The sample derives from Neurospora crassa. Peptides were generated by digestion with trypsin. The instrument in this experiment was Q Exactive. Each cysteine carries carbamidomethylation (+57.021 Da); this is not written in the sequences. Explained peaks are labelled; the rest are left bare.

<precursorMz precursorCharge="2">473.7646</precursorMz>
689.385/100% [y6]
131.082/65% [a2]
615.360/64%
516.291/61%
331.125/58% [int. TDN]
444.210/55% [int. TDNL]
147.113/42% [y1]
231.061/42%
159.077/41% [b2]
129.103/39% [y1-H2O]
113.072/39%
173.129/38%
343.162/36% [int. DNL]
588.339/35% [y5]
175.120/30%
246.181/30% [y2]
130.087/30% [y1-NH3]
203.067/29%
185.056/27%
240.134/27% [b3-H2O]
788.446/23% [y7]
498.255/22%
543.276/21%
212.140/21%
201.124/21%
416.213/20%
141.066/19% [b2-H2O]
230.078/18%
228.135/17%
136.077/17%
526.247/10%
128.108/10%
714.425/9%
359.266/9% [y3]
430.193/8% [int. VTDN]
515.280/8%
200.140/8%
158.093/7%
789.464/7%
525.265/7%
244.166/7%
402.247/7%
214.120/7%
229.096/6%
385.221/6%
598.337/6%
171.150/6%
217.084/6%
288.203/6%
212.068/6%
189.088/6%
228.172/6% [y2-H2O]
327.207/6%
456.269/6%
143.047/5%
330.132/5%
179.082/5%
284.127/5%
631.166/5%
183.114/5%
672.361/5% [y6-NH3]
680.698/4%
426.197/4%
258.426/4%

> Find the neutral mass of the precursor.
It is 945.515 Da, since (m/z − 1.00728) × 2 gives that value.

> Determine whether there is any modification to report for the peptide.
Negative.

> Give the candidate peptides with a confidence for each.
{"GTVTDNLVK": "99%"}

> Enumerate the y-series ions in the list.
y1, y2, y3, y5, y6 and y7.

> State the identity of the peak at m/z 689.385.
m/z 689.385 is labelled y6, which refers to the last 6 residues (TDNLVK), charge 1+.

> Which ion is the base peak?
You are looking at y6 at m/z 689.385, which corresponds to the last 6 residues (TDNLVK), charge 1+.

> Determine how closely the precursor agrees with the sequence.
Theoretical m/z = 473.7638, thus error = +1.6 ppm.